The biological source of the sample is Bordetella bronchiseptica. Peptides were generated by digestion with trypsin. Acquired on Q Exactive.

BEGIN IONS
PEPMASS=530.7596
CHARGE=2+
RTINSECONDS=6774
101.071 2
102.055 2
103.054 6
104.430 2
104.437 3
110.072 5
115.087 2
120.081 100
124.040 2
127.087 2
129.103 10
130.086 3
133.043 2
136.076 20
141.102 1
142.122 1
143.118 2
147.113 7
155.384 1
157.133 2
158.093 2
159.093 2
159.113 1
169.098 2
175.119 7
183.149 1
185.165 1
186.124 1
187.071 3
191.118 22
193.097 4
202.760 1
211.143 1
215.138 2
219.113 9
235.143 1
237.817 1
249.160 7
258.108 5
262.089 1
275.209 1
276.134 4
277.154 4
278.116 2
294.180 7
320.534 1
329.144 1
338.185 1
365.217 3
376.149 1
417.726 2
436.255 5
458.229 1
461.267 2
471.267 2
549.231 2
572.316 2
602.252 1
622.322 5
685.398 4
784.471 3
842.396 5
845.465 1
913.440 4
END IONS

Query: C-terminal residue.
K, lysine.

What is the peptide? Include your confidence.
FAGYGEAAFK 99%

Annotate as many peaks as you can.
E immonium = 102.06; F immonium = 120.08; y1-H2O = 129.10; y1-NH3 = 130.09; Y immonium = 136.08; y1 = 147.11; GE internal = 187.07; a2 = 191.12; b2 = 219.11; GEA internal = 258.11; b3 = 276.13; y2-NH3 = 277.15; y2 = 294.18; GEAA internal = 329.14; y3 = 365.22; y4 = 436.26; y6 = 622.32; y8 = 842.40; y9 = 913.44

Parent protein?
2,3,4,5-tetrahydropyridine-2,6-dicarboxylate N-succinyltransferase (dapD, P0A4U9), residues 91 to 100.

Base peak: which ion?
m/z 120.081 is labelled F immonium, which refers to the immonium ion of phenylalanine.

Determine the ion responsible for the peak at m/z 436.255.
Ion y4 is the peak at m/z 436.255: the last 4 residues (AAFK), charge 1+.